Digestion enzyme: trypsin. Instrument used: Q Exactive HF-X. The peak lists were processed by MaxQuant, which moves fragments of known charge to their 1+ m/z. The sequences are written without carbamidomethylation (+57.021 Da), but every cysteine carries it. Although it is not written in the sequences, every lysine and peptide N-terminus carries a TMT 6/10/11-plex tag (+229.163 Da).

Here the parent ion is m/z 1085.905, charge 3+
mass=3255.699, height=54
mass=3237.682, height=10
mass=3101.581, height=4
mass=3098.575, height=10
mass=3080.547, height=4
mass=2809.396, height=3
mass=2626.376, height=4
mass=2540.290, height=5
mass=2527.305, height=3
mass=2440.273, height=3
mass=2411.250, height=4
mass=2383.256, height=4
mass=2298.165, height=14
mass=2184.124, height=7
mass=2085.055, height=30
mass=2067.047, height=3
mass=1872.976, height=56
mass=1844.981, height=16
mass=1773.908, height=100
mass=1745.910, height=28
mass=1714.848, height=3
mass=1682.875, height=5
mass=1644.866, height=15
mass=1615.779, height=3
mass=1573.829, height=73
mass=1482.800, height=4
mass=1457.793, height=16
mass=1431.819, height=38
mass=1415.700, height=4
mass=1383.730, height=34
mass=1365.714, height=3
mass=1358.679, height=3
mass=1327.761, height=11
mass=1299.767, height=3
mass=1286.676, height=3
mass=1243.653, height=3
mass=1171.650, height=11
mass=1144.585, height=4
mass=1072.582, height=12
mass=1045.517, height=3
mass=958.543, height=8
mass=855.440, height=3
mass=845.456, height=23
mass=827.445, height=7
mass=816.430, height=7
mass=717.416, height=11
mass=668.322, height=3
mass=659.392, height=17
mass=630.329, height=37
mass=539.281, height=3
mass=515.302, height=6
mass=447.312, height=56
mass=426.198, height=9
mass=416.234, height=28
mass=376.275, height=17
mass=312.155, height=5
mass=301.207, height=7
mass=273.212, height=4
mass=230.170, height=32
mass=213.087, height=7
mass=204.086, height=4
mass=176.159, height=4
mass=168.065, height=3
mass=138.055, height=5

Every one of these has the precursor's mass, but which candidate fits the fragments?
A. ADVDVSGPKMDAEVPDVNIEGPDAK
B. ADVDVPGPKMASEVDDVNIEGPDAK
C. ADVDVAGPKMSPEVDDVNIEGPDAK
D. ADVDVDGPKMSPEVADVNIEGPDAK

Best fit: A
Matches among the b and y ions: 31 for A, 20 for B, 20 for C and 22 for D.

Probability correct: 99%
Marked peaks: int(PD) at 213.087, whole tag at 230.170, a1+ at 273.212, b1+ at 301.207, int(VPD) at 312.155, y1+ at 376.275, b2+ at 416.234, int(PDVN) at 426.198, y2+ at 447.312, b3+ at 515.302, int(PDVNI) at 539.281, b4+ at 630.329, y4+ at 659.392, int(PDVNIE) at 668.322, b6+ at 816.430, y6-H2O+ at 827.445, y6+ at 845.456, b7-H2O+ at 855.440, y7+ at 958.543, y8+ at 1072.582, y9+ at 1171.650, y10+ at 1286.676, a9+ at 1299.767, b9+ at 1327.761, y11-H2O+ at 1365.714, y11+ at 1383.730, y12+ at 1482.800, b11+ at 1573.829, b12+ at 1644.866, y14+ at 1682.875, a13+ at 1745.910, b13+ at 1773.908, a14+ at 1844.981, b14+ at 1872.976, b16-H2O+ at 2067.047, b16+ at 2085.055, b17+ at 2184.124, b18+ at 2298.165, y18+ at 2383.256, b19+ at 2411.250, y19+ at 2440.273, y20+ at 2527.305, b20+ at 2540.290, y21+ at 2626.376, b23+ at 2809.396, parent+ at 3255.699